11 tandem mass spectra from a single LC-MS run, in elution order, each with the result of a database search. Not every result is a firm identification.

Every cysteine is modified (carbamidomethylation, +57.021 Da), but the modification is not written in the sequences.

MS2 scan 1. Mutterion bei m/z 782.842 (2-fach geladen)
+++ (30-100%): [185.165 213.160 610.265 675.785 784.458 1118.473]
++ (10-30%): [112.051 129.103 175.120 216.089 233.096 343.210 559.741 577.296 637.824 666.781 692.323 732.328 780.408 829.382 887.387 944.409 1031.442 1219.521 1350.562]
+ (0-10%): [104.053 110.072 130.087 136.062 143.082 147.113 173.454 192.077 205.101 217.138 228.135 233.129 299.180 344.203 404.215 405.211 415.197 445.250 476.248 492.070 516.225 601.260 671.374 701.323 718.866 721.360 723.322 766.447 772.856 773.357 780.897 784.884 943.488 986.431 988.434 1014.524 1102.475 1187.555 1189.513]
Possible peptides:
#1 IGGM[+15.9949]SNTGEGGEDPAR selected as M+1: probable, 90%
Mods: oxidation on M4 | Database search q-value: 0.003
Peak labels:
y1 175.120
y3 343.210
y7 701.323
y9 887.387
y10 988.434
y11 1102.475
y12 1189.513
b3 228.135
imm(M) 104.053

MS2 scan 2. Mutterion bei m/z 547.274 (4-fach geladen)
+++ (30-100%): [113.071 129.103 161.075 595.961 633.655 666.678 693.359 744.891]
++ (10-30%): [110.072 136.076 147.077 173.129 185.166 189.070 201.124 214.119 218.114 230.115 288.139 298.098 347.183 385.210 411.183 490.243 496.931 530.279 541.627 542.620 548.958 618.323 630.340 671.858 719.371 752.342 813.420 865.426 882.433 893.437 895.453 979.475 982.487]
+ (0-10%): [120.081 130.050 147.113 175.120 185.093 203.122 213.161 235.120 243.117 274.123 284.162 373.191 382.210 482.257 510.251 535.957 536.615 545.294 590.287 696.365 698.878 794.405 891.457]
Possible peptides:
#1 GMVICHPGQVKPHDHFKAQ: confident, 99%
Mods: only the fixed ones | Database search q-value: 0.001
Peak labels:
y1 147.077
y2 218.114
y5 630.340
y7 882.433
y8 979.475
y8²⁺ 490.243
y12²⁺ 696.365
y13²⁺ 744.891
y13³⁺ 496.931
y14²⁺ 813.420
y14³⁺ 542.620
y15²⁺ 893.437
y15³⁺ 595.961
y16³⁺ 633.655
y17³⁺ 666.678
b2 189.070
b3 288.139
y1-NH3 130.050
a2 161.075
int(VI-CO) 185.166
int(VI) 213.161
int(HP) 235.120
int(IC) 274.123
int(CH) 298.098
int(VIC) 373.191
int(PGQV) 382.210
int(ICH) 411.183
int(VICH) 510.251
imm(H) 110.072
imm(F) 120.081

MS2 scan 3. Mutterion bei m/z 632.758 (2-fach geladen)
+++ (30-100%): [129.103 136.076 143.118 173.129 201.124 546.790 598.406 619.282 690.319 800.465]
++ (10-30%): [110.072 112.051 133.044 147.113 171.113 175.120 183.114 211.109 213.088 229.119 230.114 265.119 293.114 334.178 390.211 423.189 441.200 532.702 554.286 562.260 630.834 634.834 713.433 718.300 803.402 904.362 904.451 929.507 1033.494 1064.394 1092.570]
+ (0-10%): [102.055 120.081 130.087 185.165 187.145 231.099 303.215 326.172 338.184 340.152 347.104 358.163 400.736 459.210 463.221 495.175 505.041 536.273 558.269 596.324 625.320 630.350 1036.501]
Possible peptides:
#1 TVCGECGYYR: confident, 99%
Mods: only the fixed ones | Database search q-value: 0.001
Peak labels:
y1 175.120
y2 338.184
y4 558.269
y5 718.300
y7 904.362
y8 1064.394
y8²⁺ 532.702
b2 201.124
b2-H2O 183.114
a2 173.129
int(CGE) 347.104
imm(E) 102.055
imm(C(cam)) 133.044
imm(Y) 136.076

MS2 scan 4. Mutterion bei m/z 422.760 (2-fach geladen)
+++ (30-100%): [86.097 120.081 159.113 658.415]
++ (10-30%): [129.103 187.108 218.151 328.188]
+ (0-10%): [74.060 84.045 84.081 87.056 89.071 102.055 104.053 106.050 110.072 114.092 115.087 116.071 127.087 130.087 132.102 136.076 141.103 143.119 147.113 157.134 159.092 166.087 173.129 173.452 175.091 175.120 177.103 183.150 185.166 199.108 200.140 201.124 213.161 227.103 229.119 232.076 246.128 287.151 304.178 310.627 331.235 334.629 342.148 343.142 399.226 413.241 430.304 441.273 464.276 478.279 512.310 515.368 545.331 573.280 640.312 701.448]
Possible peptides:
#1 SVLDVLAK: confident, 99%
Mods: none | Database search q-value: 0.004
Peak labels:
y1 147.113
y2 218.151
y3 331.235
y4 430.304
y5 545.331
y6 658.415
b2 187.108
y1-H2O 129.103
y1-NH3 130.087
y2-H2O 200.140
y2-NH3 201.124
a2 159.113
int(VL-CO) 185.166
int(VL) 213.161
int(LD) 229.119
int(VLD) 328.188
int(DVLA) 399.226
int(LDVL) 441.273
imm(K-NH3) 84.081
imm(L/I) 86.097

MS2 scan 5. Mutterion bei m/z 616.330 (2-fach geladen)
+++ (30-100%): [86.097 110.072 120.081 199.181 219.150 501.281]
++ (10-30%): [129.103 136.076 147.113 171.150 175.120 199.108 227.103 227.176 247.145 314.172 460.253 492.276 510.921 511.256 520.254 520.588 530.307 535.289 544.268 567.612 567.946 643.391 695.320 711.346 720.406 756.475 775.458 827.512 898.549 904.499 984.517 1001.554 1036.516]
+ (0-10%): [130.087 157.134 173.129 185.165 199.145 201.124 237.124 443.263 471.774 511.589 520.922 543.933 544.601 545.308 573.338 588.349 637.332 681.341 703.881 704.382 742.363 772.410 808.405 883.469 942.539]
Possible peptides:
#1 FVTYFIGQQK selected as M+1: probable, 95%
Mods: none | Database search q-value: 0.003
Peak labels:
y1 147.113
y4 460.253
y5 573.338
y6 720.406
y7 883.469
y8 984.517
b2 247.145
b4 511.256
y1-H2O 129.103
y1-NH3 130.087
a2 219.150
imm(L/I) 86.097
imm(F) 120.081
imm(Y) 136.076

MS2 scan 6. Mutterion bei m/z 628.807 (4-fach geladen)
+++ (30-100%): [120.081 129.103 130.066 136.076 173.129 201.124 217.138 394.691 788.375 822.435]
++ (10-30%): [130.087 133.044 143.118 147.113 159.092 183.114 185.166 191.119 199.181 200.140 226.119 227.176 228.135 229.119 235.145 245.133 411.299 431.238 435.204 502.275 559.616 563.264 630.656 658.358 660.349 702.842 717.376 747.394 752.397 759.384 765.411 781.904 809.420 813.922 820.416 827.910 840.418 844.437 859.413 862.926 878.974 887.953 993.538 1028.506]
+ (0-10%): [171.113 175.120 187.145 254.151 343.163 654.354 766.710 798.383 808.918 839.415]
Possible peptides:
#1 EVKD[+14.0157]ISGLTHGVGWCAPQQGACK: unlikely, 30%
#2 EVK[+14.0157]DISGLTHGVGWCAPQQGACK: unlikely, 5%
The fragments leave the site open.
Peak labels for the leading candidate:
y1 147.113
y4 435.204
y5 563.264
y7 788.375
y7²⁺ 394.691
y8 859.413
b2 229.119
b13²⁺ 654.354
b14²⁺ 747.394
b16²⁺ 862.926
y1-H2O 129.103
y1-NH3 130.087
a2 201.124
imm(C(cam)) 133.044
imm(W) 159.092

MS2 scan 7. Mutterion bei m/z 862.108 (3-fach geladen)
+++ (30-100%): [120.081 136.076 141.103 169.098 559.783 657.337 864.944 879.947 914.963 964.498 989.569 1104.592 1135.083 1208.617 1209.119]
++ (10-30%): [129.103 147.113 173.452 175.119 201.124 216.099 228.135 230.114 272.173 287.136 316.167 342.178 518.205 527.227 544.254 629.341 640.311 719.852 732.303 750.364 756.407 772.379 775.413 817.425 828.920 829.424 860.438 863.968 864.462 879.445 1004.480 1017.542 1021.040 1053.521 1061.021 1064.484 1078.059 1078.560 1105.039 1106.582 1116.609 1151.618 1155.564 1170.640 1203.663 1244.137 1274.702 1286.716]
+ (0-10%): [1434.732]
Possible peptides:
#1 PAFGGNIVATIVNPDCRPQMATVR: confident, 99%
Mods: only the fixed ones | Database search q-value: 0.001
Peak labels:
y1 175.119
y9²⁺ 559.783
y13²⁺ 772.379
y14²⁺ 828.920
y15²⁺ 879.445
y16²⁺ 914.963
y17²⁺ 964.498
y18²⁺ 1021.040
y19²⁺ 1078.059
y20²⁺ 1106.582
y21²⁺ 1135.083
y22²⁺ 1208.617
y23²⁺ 1244.137
b2 169.098
b3 316.167
b6 544.254
b7 657.337
b8 756.407
b6-NH3 527.227
b7-NH3 640.311
b20-H2O²⁺ 1061.021
a2 141.103
a7 629.341
int(TV) 201.124
int(NI) 228.135
int(GGNI) 342.178
imm(F) 120.081
y14²⁺ isotope 829.424
y15²⁺ isotope 879.947
y19²⁺ isotope 1078.560
y22²⁺ isotope 1209.119

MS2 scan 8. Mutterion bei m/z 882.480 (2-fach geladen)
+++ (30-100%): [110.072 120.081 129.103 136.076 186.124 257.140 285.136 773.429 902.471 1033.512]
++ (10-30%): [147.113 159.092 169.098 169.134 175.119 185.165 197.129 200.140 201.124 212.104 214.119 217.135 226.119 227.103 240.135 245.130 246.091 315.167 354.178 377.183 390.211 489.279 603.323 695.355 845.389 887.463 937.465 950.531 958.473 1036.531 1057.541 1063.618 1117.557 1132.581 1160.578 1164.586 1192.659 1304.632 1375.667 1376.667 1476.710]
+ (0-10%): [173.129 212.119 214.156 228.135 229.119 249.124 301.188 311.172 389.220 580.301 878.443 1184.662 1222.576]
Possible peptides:
#1 NVTGTVELTLRPLSYT: likely, 65%
Peak labels:
y5 580.301
y8 950.531
y9 1063.618
y10 1192.659
b2 214.119
b3 315.167
b11 1184.662
b4-H2O 354.178
a2 186.124
imm(Y) 136.076

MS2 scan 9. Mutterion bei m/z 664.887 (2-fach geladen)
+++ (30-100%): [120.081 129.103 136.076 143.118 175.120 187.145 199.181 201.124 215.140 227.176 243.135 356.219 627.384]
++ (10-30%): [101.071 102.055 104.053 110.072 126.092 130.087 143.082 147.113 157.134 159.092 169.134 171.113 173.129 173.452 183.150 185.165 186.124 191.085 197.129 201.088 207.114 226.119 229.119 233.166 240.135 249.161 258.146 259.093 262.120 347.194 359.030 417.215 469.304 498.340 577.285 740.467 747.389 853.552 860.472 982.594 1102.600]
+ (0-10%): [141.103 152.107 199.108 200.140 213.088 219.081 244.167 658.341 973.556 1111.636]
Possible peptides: no peptide assigned

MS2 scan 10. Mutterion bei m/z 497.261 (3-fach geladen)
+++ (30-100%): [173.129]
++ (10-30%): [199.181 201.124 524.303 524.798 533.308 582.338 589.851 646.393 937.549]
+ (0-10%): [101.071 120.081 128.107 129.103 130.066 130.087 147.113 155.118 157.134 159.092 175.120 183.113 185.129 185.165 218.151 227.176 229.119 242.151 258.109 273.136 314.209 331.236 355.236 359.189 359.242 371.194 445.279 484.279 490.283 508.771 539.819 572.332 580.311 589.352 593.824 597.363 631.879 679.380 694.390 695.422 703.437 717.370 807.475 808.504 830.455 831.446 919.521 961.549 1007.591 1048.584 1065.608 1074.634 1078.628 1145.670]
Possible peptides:
#1 NWAVWLHEYLR selected as M+3: probable, 85%
Mods: none | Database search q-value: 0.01
Peak labels:
y1 175.120
y4 580.311
y5 717.370
y5²⁺ 359.189
y6 830.455
y7²⁺ 508.771
y9²⁺ 593.824
a2 273.136
imm(W) 159.092

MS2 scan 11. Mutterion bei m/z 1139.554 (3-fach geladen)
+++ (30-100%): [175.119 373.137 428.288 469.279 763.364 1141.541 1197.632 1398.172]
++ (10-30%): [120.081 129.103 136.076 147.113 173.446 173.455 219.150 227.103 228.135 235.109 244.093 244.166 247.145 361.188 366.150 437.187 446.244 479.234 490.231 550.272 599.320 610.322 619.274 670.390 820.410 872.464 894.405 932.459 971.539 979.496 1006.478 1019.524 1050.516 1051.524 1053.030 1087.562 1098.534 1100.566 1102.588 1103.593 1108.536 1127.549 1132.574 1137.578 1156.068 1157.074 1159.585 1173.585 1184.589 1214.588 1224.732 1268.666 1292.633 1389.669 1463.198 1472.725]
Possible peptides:
#1 AYMIAPN[+0.9840]GLQVGQTVMSGEEAAPEVGNCLPLAK: probable, 85%
Mods: deamidation on N7 | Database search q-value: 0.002
Peak labels:
y1 147.113
y4 428.288
y8 872.464
y9 971.539
y11 1197.632
y11²⁺ 599.320
y12 1268.666
b2 235.109
b3 366.150
b4 479.234
b5 550.272
b9 932.459
b11 1159.585
y1-H2O 129.103
int(PN[+0.9840]GLQV) 610.322
imm(Y) 136.076

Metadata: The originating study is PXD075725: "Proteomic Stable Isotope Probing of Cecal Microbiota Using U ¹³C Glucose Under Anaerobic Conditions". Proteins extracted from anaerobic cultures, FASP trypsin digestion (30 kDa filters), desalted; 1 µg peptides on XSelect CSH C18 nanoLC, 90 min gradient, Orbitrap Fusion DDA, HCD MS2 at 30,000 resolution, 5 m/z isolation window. Recorded for this sample: organism: mouse cecal microbiota; treatment: 100% U-13C glucose labelling; medium: deoxygenated M9 medium with 0.3 g/L sodium thioglycolate; setting: anaerobic incubation. Cleavage enzyme: trypsin. MS/MS on Orbitrap Fusion Lumos, fragmentation by HCD.